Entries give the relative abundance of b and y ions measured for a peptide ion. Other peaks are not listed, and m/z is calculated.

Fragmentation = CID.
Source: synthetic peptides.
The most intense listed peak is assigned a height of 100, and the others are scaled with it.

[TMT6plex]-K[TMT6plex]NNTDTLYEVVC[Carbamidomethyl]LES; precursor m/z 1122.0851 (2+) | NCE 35
	1735.963[12] b11
	1636.895[10] b10
	1537.826[9] b9
	1408.784[10] b8
	1245.720[11] b7
	1132.636[2] b6
	1069.564[100] b14(2+)
	1031.589[27] b5
	1005.043[18] b13(2+)
	998.450[5] y8
	948.500[57] b12(2+)
	916.562[2] b4
	868.485[88] b11(2+)
	818.951[86] b10(2+)
	815.514[5] b3
	769.417[76] b9(2+)
	706.344[2] y6
	704.895[11] b8(2+)
	701.471[2] b2
	623.364[9] b7(2+)
	607.276[2] y5
	587.428[3] b1
	508.207[2] y4

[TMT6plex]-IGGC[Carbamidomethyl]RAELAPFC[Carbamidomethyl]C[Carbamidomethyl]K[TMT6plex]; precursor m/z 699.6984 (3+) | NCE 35
	1401.751[6] b11
	1324.659[6] y9
	1254.683[2] b10
	1253.622[4] y8
	1157.630[32] b9
	1124.579[30] y7
	1086.593[11] b8
	1011.495[19] y6
	973.509[21] b7
	940.458[100] y5
	877.921[47] y13(2+)
	861.410[8] b13(2+)
	849.410[9] y12(2+)
	844.466[8] b6
	843.405[15] y4
	781.394[15] b12(2+)
	773.429[8] b5
	740.884[4] y10(2+)
	701.379[2] b11(2+)
	627.845[30] b10(2+)
	617.328[8] b4
	579.319[89] b9(2+)
	543.800[45] b8(2+)
	536.306[25] y2
	506.251[9] y6(2+)
	487.258[64] b7(2+)
	470.733[74] y5(2+)
	457.297[4] b3
	422.206[6] y4(2+)
	400.276[4] b2
	387.218[15] b5(2+)
	376.276[34] y1
	348.672[9] y3(2+)
	343.254[17] b1

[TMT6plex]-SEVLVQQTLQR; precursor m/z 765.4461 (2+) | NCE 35
	1355.773[16] b10
	1227.715[11] b9
	1213.690[22] y10
	1114.631[16] b8
	1084.647[59] y9
	1013.583[22] b7
	985.579[73] y8
	885.524[41] b6
	872.495[51] y7
	773.426[35] y6
	757.466[65] b5
	658.397[100] b4
	645.368[19] y5
	545.313[73] b3
	517.309[27] y4
	493.293[3] y8(2+)
	446.245[70] b2
	416.262[11] y3
	323.188[3] y5(2+)
	317.202[14] b1

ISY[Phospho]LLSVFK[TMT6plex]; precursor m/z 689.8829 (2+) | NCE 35
	1003.490[6] b8
	935.613[4] y6
	856.422[15] b7
	822.529[10] y5
	757.353[3] b6
	709.445[32] y4
	670.321[20] b5
	633.341[4] y8(2+)
	622.413[14] y3
	589.825[2] y7(2+)
	557.237[15] b4
	523.344[100] y2
	444.153[6] b3
	376.276[24] y1

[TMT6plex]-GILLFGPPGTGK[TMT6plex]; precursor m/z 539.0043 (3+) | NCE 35
	927.586[1] b7
	842.493[2] y7
	830.534[93] b6
	785.472[3] y6
	773.512[40] b5
	688.419[19] y5
	626.444[20] b4
	534.345[4] y3
	513.360[5] b3
	495.285[10] y8(2+)
	433.297[35] y2
	421.750[31] y7(2+)
	393.240[100] y6(2+)
	376.276[9] y1
	344.713[3] y5(2+)

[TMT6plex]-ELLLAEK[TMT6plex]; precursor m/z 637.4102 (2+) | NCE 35
	915.608[47] y6
	898.545[37] b6
	802.524[53] y5
	769.502[35] b5
	698.465[68] b4
	689.440[91] y4
	585.381[100] b3
	576.355[86] y3
	505.318[49] y2
	472.297[67] b2
	376.276[53] y1
	359.213[50] b1